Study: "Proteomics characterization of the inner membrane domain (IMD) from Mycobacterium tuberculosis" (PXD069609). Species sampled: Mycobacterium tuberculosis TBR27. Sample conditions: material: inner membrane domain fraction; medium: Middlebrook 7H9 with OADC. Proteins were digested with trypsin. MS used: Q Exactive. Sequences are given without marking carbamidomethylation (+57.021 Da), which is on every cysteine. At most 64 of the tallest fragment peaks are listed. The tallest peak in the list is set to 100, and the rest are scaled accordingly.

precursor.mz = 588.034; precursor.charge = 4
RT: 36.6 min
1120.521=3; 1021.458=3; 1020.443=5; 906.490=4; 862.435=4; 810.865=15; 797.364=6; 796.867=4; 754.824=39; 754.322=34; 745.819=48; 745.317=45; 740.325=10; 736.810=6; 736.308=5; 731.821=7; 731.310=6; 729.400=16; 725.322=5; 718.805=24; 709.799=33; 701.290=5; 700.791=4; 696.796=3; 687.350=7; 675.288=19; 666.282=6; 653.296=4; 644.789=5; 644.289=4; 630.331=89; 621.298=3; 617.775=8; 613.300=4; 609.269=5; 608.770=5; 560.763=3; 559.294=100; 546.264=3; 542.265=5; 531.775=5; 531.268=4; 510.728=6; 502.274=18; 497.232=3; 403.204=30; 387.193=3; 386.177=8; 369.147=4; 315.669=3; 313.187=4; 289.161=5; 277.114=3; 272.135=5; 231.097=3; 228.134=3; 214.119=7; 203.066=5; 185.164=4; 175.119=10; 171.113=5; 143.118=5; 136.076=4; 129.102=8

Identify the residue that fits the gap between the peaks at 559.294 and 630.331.
The gap is 71.037, which matches alanine (A), residue mass 71.037.

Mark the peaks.
175.119: y1, 289.161: y2, 403.204: y3, 502.274: y4, 559.294: y5, 630.331: y6, 315.669: y6²⁺, 729.400: y7, 203.066: b2, 725.322: b7, 1020.443: b10, 510.728: b10²⁺, 617.775: b12²⁺, 675.288: b13²⁺, 718.805: b14²⁺, 754.322: b15²⁺, 810.865: b16²⁺, 272.135: y2-NH3, 386.177: y3-NH3, 613.300: y6-NH3, 608.770: b12-H2O²⁺, 666.282: b13-H2O²⁺, 709.799: b14-H2O²⁺, 745.317: b15-H2O²⁺, 143.118: int. VA-CO, 171.113: int. VA, 214.119: int. VN, 228.134: int. VAG, 387.193: int. DSAL, 609.269: b12-H2O²⁺ M+1, 745.819: b15-H2O²⁺ M+1, 754.824: b15²⁺ M+1, 1021.458: b10 M+1

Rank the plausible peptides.
SDGQTVHASHVDDSALVAGVNNR (high)

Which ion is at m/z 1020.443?
Identity of m/z 1020.443: b10 - the first 10 residues (SDGQTVHASH), charge 1+.

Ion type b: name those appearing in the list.
b2, b7, b10, b12, b13, b14, b15 and b16.

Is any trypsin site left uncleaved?
Zero missed sites.